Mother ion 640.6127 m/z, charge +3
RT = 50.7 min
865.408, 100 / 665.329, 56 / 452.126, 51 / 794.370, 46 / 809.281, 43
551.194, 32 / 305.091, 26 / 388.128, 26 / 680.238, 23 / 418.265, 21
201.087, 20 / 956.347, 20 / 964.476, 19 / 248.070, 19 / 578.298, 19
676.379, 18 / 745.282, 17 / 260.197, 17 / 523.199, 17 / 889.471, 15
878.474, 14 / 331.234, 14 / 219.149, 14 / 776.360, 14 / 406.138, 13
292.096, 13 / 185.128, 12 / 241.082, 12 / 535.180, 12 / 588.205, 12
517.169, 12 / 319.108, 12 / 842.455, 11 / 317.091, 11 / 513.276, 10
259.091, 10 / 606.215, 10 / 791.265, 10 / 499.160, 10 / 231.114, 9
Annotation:
y_2 +IK	260.197
y_3 +A	331.234
y_4 +S	418.265
y_5 +C(+57.02)	578.298
y_6 +S	665.329
y_7 +E	794.370
y_8 +A	865.408
y_9 +V	964.476
b_2 +C(+57.02)S	248.070
b_3 +G	305.091
b_4 +M(+15.99)	452.126
b_5 +V	551.194
b_6 +E	680.238
b_7 +E	809.281
b_8 +F	956.347
y_7-H2O	776.360
b_4-CH4SO	388.128
b_7-CH4SO	745.282
b_7-H2O	791.265
a_5	523.199
internal AI	185.128
internal AE	201.087
internal EE-H2O	241.082
internal EE	259.091
internal SGM(+15.99)	292.096
internal C(+57.02)SA	319.108
internal SC(+57.02)SA	406.138
Call: C(+57.02)SGM(+15.99)VEEFVAESC(+57.02)SAIK [99%]
Calculated monoisotopic mass: 1918.8111 Da | Backbone bonds with an ion: 14 of 16 | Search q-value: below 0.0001

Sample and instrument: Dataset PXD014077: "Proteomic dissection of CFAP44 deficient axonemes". The origin of the sample is Leishmania mexicana MHOM/GT/2001/U1103. Proteolytic enzyme: trypsin. Recorded with HCD fragmentation (instrument: Q Exactive).